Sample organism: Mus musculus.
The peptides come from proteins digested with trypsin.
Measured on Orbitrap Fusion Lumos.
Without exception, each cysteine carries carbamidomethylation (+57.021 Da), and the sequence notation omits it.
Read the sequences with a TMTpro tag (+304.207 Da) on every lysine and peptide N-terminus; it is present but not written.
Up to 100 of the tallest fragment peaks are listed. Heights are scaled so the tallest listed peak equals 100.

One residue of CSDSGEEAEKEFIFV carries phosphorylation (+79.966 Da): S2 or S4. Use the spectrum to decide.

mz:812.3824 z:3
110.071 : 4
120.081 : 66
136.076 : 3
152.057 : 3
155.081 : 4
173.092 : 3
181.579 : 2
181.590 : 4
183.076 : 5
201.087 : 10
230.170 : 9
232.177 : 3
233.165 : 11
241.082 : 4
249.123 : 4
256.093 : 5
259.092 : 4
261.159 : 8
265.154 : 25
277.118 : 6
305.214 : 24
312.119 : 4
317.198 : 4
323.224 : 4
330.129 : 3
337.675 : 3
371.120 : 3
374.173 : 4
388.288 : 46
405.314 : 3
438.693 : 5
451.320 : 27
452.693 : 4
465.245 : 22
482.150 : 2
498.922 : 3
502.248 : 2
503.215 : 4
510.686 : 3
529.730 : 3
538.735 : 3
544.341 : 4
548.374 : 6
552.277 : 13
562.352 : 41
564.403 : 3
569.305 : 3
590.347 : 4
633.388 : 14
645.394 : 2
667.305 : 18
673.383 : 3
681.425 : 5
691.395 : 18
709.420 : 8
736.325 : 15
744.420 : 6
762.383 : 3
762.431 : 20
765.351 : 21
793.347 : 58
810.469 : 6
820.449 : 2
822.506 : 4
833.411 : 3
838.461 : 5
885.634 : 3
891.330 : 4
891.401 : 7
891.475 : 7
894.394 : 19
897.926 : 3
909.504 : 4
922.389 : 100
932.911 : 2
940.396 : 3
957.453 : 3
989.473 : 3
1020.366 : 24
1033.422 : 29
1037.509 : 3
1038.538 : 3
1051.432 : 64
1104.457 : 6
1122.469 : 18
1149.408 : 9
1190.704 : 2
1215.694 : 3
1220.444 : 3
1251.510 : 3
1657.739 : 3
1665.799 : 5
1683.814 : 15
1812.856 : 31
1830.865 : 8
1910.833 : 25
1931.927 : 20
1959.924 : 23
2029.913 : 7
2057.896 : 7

The position is S4, as in CSDS(+79.97)GEEAEKEFIFV. Localization to S4 is in line with b2 at 552.277 and b3 at 667.305; localization to S2 is not.

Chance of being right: 99%
Peak labels:
ion	m/z
immonium F	120.081
int. EA-CO	173.092
int. EA-H2O	183.076
int. EA	201.087
int. FI-CO	233.165
int. EE-H2O	241.082
int. EF-CO	249.123
int. EE	259.092
int. FI	261.159
y2	265.154
int. EF	277.118
intact tag	305.214
int. EEA-H2O	312.119
int. EEA	330.129
b1	465.245
int. EK-H2O	544.341
b2	552.277
int. EK	562.352
int. AEK	633.388
b3	667.305
int. EKE-H2O	673.383
int. EKE	691.395
int. KEF	709.420
b4-H3PO4	736.325
int. EAEK	762.431
b5-H3PO4	793.347
int. KEFI	822.506
int. EKEF	838.461
b5	891.330
b10^2+	891.401
b6-H3PO4	922.389
b6	1020.366
b7-H3PO4	1051.432
b8-H3PO4	1122.469
b7	1149.408
y7	1215.694
b8	1220.444
b9-H3PO4	1251.510
b10-H3PO4	1683.814
b11-H3PO4	1812.856
b11	1910.833
b12-H3PO4	1959.924
a12	2029.913
b12	2057.896